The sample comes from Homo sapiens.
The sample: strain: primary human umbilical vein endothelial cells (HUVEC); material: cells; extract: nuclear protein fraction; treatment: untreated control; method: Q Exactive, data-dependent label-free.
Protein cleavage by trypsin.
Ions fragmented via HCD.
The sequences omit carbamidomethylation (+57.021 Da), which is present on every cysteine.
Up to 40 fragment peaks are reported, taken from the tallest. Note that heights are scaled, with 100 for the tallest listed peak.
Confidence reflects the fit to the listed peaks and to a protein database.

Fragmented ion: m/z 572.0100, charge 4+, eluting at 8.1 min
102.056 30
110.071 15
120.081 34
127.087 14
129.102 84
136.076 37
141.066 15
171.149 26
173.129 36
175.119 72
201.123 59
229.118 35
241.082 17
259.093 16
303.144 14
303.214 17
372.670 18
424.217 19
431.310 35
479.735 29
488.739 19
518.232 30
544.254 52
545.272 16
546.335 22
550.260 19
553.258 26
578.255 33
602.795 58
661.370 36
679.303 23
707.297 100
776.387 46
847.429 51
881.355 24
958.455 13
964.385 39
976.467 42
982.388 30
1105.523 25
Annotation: [(175.119, "y1"), (303.214, "y2"), (431.310, "y3"), (546.335, "y4"), (661.370, "y5"), (776.387, "y6"), (847.429, "y7"), (424.217, "y7++"), (976.467, "y8"), (488.739, "y8++"), (1105.523, "y9"), (553.258, "y9++"), (602.795, "y10++"), (881.355, "b6"), (982.388, "b7"), (958.455, "y8-H2O"), (479.735, "y8-H2O++"), (544.254, "y9-H2O++"), (964.385, "b7-H2O"), (173.129, "int. TV-CO"), (201.123, "int. TV"), (229.118, "int. VE"), (241.082, "int. EE-H2O"), (259.093, "int. EE"), (102.056, "imm(E)"), (136.076, "imm(Y)")]
Proposed peptide: [+43.0058]-YREEEMTVVEEADDDKKR - 90%
Mods: carbamylation on the N-terminus; Precursor mass error: -7.4 ppm; Matched intensity: 67%; Species: Homo sapiens; Observed mass: 2284.011 Da